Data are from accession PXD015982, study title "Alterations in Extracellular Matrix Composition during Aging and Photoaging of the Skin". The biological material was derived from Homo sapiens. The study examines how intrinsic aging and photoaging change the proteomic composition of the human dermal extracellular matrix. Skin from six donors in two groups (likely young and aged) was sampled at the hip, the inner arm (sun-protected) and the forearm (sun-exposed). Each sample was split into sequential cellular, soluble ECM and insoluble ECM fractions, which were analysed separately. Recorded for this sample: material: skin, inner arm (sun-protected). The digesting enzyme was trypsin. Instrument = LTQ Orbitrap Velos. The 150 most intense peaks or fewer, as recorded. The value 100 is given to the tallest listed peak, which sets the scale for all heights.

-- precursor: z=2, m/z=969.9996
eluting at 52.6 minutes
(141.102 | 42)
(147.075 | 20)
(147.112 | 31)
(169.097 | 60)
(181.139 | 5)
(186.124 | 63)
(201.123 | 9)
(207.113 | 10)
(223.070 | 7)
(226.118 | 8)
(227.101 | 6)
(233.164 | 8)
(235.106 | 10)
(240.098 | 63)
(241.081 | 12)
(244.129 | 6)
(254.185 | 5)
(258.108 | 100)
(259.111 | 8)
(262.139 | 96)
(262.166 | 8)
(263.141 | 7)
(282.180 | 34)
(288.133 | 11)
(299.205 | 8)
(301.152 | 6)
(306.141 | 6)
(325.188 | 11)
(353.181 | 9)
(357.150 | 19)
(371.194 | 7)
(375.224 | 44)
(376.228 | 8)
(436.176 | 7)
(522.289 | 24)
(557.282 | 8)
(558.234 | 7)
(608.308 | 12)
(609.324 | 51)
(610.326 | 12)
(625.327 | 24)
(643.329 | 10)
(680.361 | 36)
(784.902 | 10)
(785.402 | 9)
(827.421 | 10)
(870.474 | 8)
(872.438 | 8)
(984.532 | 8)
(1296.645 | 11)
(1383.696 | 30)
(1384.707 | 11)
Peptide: EQIK[Carbamidomethyl]SLNNQFASFIDK [90%]
Mods: carbamidomethylation on K4; Elemental formula: C86H135N23O28; Monoisotopic mass: 1937.9847 Da; Share of listed intensity explained: 66%; Measured neutral mass: 1937.985 Da; Order taken from the database: E1-Q2, L6-N7, N8-Q9
Interpreted peaks: y1 at 147.112, internal SL at 201.123, internal SF-CO at 207.113, internal SF at 235.106, b2-H2O at 240.098, b2-NH3 at 241.081, y2-H2O at 244.129, b2 at 258.108, b2 iso1 at 259.111, y2 at 262.139, y2 iso1 at 263.141, internal IK[Carbamidomethyl] at 299.205, b3-H2O at 353.181, internal NNQ at 357.150, b3 at 371.194, y3 at 375.224, y3 iso1 at 376.228, y4 at 522.289, y5 at 609.324, y5 iso1 at 610.326, b5-H2O at 625.327, b5 at 643.329, y6 at 680.361, y13^2 at 784.902, y13^2 iso1 at 785.402, y7 at 827.421, b7 at 870.474, y11 at 1296.645, y12 at 1383.696, y12 iso1 at 1384.707